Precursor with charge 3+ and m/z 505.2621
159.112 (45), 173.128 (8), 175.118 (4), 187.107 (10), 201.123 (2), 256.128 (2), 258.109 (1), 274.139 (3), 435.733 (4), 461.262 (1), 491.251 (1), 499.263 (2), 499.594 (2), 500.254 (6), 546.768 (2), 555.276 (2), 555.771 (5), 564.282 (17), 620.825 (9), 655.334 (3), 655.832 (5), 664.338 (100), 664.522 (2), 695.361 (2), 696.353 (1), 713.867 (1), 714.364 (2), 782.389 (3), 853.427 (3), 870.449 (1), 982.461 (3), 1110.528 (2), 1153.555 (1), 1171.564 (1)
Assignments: 620.825 y11(2+) | 664.338 y12(2+) | 713.867 y13(2+) | 187.107 b2 | 274.139 b3 | 655.334 b7 | 655.832 y12-NH3(2+) | 256.128 b3-H2O | 159.112 a2 | 499.263 prec-H2O(3+) | 499.594 prec-NH3(3+) | 714.364 y13(2+) isotope
Shortlist:
#1 SVSQPGVRPAC[Carbamidomethyl]VEK: 85%
Modified residues: carbamidomethylation on C11 | Theoretical neutral mass: 1512.7719 Da | Precursor error: -4.9 ppm | Matched intensity: 71% | Residues whose order the peaks leave open: Q4-V7, R8-K14

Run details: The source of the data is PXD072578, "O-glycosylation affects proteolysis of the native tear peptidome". Derived from Homo sapiens. Sample details: material: tear fluid; extract: endogenous peptides (10 kDa filtrate). The peptides were analyzed without enzymatic digestion. Recorded with HCD fragmentation (instrument: Orbitrap Eclipse).